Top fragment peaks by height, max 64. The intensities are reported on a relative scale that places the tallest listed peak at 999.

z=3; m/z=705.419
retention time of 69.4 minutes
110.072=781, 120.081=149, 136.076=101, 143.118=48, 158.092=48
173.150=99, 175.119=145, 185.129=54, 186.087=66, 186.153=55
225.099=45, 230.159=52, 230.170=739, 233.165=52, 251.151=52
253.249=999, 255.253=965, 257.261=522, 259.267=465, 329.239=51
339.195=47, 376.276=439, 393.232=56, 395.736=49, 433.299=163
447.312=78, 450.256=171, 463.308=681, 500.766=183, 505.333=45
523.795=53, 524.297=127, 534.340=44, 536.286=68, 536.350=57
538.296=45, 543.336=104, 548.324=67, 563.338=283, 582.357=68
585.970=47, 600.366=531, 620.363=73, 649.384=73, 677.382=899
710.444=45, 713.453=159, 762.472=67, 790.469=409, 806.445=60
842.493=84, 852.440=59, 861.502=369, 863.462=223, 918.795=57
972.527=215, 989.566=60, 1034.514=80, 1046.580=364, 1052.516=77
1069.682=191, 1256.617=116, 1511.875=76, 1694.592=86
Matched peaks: 376.28 = y1, 463.31 = y2, 600.37 = y3, 713.45 = y4, 842.49 = y5, 393.23 = b1, 450.26 = b2, 563.34 = b3, 677.38 = b4, 790.47 = b5, 861.50 = b6, 989.57 = b7, 1046.58 = b8, 582.36 = y3-H2O, 972.53 = b7-NH3, 649.38 = a4, 762.47 = a5, 158.09 = internal QG-CO, 185.13 = internal LA, 186.09 = internal QG, 225.10 = internal HS, 251.15 = internal LH, 110.07 = imm. H, 136.08 = imm. Y, 230.17 = intact tag
Proposed sequence: [TMT6plex]-YGINLAQGILELHSK[TMT6plex] (confident, 99%)
PTMs: a TMT 6/10/11-plex tag on the N-terminus and a TMT 6/10/11-plex tag on K15
Matched intensity: 53%
Bond coverage: 13 of 14
Species: Pisum sativum
Observed mass: 2113.235 Da
Residues whose order the peaks leave open: none

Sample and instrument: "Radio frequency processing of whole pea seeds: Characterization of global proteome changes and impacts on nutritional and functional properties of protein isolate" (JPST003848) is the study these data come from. Taxonomy: Lathyrus oleraceus subsp. oleraceus. Recorded for this sample: material: seed protein isolate. The sample was digested using trypsin. MS/MS acquired on Q Exactive.